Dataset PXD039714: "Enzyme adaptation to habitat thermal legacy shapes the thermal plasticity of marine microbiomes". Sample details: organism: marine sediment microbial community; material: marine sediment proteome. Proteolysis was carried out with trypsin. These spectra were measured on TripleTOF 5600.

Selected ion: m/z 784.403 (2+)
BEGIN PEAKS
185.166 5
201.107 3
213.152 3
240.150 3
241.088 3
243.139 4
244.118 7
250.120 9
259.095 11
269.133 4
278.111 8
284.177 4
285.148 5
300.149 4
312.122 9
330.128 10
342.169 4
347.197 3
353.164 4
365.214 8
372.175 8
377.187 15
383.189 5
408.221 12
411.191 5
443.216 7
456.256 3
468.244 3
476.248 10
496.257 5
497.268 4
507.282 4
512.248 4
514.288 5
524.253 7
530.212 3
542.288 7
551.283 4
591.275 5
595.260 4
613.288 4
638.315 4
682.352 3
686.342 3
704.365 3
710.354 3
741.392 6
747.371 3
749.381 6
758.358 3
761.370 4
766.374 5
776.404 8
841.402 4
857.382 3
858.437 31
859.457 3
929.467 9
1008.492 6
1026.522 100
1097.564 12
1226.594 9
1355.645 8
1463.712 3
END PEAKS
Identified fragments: y4 at 476.248, y5 +D at 591.275, y6 +I at 704.365, y7 +G at 761.370, y8 +P at 858.437, y9 +A at 929.467, y10 +P at 1026.522, y11 +A at 1097.564, y12 +E at 1226.594, y13 +E at 1355.645, b5 at 542.288, y6-18 at 686.342, y8-17 at 841.402, y10-18 at 1008.492, a2 at 185.166, a5 at 514.288, internal-EE at 259.095, internal-EEA-18 at 312.122, internal-EEA at 330.128, internal-LEE at 372.175, internal-LEEA at 443.216, internal-PAPGID at 551.283, internal-PGIDET at 613.288
Matches:
1. VLEEAPAPGIDETAR	medium, 70%
2. VLEEAPAPGLDETAR	very low, 30%
Mass alone cannot separate the I and L versions.
Precursor neutral mass: 1566.791 Da